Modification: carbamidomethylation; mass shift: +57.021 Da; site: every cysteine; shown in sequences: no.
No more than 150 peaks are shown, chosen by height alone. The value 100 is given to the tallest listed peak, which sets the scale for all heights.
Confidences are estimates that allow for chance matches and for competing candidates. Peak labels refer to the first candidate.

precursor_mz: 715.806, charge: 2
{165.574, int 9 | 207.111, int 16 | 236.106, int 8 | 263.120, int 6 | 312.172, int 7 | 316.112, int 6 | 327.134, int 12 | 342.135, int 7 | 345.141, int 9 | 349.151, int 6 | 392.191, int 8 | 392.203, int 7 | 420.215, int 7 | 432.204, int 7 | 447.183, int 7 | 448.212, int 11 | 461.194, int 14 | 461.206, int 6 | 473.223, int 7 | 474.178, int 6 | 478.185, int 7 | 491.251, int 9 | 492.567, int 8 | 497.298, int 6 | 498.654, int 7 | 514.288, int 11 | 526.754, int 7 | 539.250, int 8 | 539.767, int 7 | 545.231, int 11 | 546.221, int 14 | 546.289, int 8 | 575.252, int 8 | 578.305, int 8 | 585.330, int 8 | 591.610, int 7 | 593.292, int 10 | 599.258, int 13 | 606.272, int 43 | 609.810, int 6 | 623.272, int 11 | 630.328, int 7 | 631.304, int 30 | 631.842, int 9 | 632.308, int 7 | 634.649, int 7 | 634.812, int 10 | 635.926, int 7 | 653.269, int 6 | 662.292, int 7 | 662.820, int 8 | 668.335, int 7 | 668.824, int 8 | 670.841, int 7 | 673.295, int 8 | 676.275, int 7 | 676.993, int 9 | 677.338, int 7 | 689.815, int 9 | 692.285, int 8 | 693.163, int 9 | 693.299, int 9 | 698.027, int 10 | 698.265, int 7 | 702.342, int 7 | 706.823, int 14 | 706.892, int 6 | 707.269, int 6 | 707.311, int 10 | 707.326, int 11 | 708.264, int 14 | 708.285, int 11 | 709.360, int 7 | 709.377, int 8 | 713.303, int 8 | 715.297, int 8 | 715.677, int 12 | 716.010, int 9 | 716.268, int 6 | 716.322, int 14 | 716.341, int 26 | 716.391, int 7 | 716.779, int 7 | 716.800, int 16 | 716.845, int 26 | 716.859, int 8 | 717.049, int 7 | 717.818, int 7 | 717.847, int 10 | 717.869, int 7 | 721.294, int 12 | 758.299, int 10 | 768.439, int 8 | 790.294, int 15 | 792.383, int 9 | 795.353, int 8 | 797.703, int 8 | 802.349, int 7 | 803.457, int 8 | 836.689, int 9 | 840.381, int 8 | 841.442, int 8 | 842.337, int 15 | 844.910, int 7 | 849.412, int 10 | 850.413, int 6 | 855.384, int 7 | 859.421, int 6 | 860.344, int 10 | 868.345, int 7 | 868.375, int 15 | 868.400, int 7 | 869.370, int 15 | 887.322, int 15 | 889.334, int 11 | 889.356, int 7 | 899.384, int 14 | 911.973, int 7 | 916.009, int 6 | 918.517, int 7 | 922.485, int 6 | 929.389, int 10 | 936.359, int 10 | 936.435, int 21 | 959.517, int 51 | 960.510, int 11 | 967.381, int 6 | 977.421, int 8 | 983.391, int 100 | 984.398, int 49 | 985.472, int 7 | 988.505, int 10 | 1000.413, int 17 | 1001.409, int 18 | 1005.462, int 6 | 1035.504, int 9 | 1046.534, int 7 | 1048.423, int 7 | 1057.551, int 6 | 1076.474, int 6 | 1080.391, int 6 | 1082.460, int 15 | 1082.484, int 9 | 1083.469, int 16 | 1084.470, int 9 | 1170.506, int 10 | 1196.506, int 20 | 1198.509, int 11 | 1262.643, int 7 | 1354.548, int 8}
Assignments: y_4 = 491.251, y_5 = 606.272, y_6 = 721.294, y_7 = 868.375, y_8 = 983.391, y_9 = 1082.460, y_10 = 1196.506, b_3 = 349.151, b_4 = 448.212, b_5-18 = 545.231, b_5-17 = 546.221, b_6-17 = 693.299, a_2 = 207.111, int. TEN = 345.141, y_7 isotope = 869.370, y_8 isotope = 984.398, y_9 isotope = 1083.469, y_9 2nd isotope = 1084.470
Candidate: SFNVDFDDTENK (99%)
Modified residues: none | Chemical formula: C61H87N15O25 | Calculated mass: 1429.5998 Da | Intensity explained: 23% | Backbone bonds with an ion: 7 of 11 | Source protein: Carbonic anhydrase 13 (CA13, Q8N1Q1) | Protein positions: 66-77 | Taxon: Homo sapiens | Termini: one end was not made by the enzyme

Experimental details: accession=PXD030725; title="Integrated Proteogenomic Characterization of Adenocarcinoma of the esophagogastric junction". Origin (species): Homo sapiens. Sample details: material: esophagogastric junction tissue. For digestion, trypsin was used. MS/MS acquired on autoflex.